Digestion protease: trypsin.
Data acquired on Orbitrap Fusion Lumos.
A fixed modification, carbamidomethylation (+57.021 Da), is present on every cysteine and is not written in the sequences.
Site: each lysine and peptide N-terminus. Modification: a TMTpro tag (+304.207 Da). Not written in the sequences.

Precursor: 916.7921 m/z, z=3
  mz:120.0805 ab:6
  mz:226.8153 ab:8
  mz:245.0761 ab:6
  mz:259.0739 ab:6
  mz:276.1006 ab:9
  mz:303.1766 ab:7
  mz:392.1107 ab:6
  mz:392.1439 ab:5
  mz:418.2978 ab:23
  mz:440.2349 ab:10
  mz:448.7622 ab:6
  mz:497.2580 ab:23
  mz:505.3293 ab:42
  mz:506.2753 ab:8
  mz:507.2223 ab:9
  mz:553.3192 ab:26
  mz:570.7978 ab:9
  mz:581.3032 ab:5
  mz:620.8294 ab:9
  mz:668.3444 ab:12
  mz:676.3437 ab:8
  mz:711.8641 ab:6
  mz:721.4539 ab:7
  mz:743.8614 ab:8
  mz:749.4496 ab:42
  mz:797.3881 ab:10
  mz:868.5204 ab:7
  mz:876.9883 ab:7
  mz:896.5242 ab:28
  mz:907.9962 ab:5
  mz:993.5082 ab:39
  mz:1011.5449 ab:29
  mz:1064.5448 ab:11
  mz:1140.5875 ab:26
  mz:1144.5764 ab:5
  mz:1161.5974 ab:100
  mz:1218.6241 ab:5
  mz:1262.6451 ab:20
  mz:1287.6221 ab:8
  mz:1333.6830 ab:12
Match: LSPFFDEM(+15.99)QATPAPVEDIHGAR
Confidence in the match: 0.99
Modified residues: oxidation on M8; Elemental formula: C116[13C]7H187N29[15N]2O38S; Calculated monoisotopic mass: 2747.3550 Da; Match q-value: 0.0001; Observed mass: 2747.354 Da
Interpreted peaks: y11+ 1161.5974 | b2+ 505.3293 | b4+ 749.4496 | y9+ 993.5082 | b6+ 1011.5449 | b5+ 896.5242 | b7+ 1140.5875 | y5+ 553.3192 | y9++ 497.2580 | b1+ 418.2978 | y12+ 1262.6451 | y13+ 1333.6830 | y6+ 668.3444 | y10+ 1064.5448 | y7+ 797.3881 | y4+ 440.2349 | M(+15.99)Q internal 276.1006 | PFFD internal 507.2223 | b8+ 1287.6221 | a4+ 721.4539 | a5+ 868.5204 | y3+ 303.1766 | DEM(+15.99) internal 392.1107 | immonium F 120.0805 | DE internal 245.0761 | y11-NH3+ 1144.5764 | FDE internal 392.1439 | y11++ 581.3032